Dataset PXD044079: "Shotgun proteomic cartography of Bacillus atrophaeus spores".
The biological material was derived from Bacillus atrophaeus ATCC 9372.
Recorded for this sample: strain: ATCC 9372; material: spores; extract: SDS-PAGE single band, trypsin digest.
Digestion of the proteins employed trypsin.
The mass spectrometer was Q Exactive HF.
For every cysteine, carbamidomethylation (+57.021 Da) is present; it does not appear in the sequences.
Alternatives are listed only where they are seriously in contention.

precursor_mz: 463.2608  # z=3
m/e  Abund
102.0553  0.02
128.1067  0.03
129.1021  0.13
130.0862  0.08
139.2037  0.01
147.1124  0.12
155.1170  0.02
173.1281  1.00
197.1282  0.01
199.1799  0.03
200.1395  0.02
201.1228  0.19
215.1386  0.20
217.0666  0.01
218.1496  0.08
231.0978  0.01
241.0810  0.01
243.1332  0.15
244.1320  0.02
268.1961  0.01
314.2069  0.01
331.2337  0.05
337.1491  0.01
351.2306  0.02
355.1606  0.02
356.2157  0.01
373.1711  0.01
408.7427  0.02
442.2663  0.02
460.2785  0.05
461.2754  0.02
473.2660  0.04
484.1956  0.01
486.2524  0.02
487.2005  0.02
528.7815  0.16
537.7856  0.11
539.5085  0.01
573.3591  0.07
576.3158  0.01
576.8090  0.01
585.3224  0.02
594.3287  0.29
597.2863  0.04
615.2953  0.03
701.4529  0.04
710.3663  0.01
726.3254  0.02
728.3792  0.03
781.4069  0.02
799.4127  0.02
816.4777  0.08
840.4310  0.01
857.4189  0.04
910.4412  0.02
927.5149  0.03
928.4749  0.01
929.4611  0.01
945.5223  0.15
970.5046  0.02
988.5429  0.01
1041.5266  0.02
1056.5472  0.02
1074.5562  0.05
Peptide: SLLEEDKIELAK
Probability: 99%
Monoisotopic mass: 1386.7606 Da; Intensity explained: 86%; Bonds covered: 10 of 11; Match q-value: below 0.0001; Protein: Phosphoglycerate kinase (pgk, A0ABM5M189); Species: Bacillus atrophaeus; Observed mass: 1386.761 Da
Interpreted peaks:
147.1124,y1
218.1496,y2
331.2337,y3
460.2785,y4
573.3591,y5
701.4529,y6
351.2306,y6 2+
816.4777,y7
408.7427,y7 2+
945.5223,y8
473.2660,y8 2+
1074.5562,y9
537.7856,y9 2+
594.3287,y10 2+
201.1228,b2
314.2069,b3
129.1021,y1-H2O
130.0862,y1-NH3
200.1395,y2-H2O
442.2663,y4-H2O
927.5149,y8-H2O
1056.5472,y9-H2O
528.7815,y9-H2O 2+
585.3224,y10-H2O 2+
576.8090,b10-H2O 2+
173.1281,a2
215.1386,int. LE-CO
243.1332,int. LE
355.1606,int. EDK-H2O
356.2157,int. LLE
373.1711,int. EDK
486.2524,int. EDKI
487.2005,int. LEED
102.0553,E immonium